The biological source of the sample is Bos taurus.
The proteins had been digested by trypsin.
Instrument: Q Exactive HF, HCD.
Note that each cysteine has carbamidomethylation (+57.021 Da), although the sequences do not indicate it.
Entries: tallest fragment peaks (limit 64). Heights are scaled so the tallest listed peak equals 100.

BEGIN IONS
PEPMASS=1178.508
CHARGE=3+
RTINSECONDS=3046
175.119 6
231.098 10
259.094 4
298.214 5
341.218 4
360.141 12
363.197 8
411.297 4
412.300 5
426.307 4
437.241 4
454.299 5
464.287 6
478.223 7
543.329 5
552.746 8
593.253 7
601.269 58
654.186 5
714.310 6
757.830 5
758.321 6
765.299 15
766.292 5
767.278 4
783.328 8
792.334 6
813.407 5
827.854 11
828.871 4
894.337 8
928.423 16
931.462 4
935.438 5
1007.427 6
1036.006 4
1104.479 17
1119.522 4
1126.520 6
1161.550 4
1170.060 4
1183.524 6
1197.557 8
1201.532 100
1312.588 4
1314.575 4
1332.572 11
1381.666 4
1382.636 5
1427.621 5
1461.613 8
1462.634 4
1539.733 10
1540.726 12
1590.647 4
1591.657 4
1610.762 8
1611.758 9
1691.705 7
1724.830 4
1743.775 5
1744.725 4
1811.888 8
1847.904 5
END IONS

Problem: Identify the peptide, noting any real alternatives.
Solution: LGLGIDEDDPTADDSSAAVTEEMPPLEGDDDTSR (very strong, 99%)

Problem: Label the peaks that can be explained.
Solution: 175.12 y1 | 231.10 internal TE | 259.09 internal EE | 341.22 b4 | 360.14 internal TEE | 363.20 y3 | 426.31 a5 | 437.24 internal PPLE | 454.30 b5 | 478.22 y4 | 552.75 y10++ | 593.25 y5 | 601.27 y11++ | 765.30 y7 | 894.34 y8 | 928.42 b9 | 1007.43 y9 | 1104.48 y10 | 1126.52 b11 | 1183.52 y11-H2O | 1197.56 b12 | 1201.53 y11 | 1312.59 b13 | 1332.57 y12 | 1427.62 b14 | 1461.61 y13 | 1590.65 y14 | 1591.66 y14 isotope | 1691.71 y15

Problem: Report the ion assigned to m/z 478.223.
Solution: m/z 478.223 = y4; the last 4 residues (DTSR), charge 1+.

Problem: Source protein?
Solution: Heat shock protein HSP 90-alpha (HSP90AA1, Q76LV2), residues 695 to 728.

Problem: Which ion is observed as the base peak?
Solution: The peak at m/z 1201.532 comes from y11, that is, the last 11 residues (PPLEGDDDTSR), charge 1+.